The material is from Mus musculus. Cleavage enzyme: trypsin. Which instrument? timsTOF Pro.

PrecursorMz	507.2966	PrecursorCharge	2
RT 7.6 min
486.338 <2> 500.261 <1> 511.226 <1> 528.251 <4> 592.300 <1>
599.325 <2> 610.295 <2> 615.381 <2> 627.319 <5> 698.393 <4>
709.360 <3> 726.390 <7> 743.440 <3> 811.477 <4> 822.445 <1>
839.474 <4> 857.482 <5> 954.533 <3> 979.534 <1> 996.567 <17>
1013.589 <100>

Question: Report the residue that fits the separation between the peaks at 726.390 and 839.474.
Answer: Subtraction gives 113.084, which matches the residue mass of leucine or isoleucine (L/I) (113.084).

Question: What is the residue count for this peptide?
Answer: Length: 8 residues.

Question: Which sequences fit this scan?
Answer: RNQEVVLR (confident)

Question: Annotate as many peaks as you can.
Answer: 486.338 y4+; 615.381 y5+; 743.440 y6+; 857.482 y7+; 528.251 b4+; 627.319 b5+; 726.390 b6+; 839.474 b7+; 511.226 b4-NH3+; 610.295 b5-NH3+; 709.360 b6-NH3+; 822.445 b7-NH3+; 599.325 a5+; 698.393 a6+; 811.477 a7+; 1013.589 parent+

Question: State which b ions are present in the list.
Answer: b4, b5, b6 and b7.

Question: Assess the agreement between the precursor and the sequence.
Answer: Error +0.9 ppm vs. calculated m/z 507.2962.

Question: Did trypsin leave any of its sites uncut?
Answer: Total missed: 1 (after R1).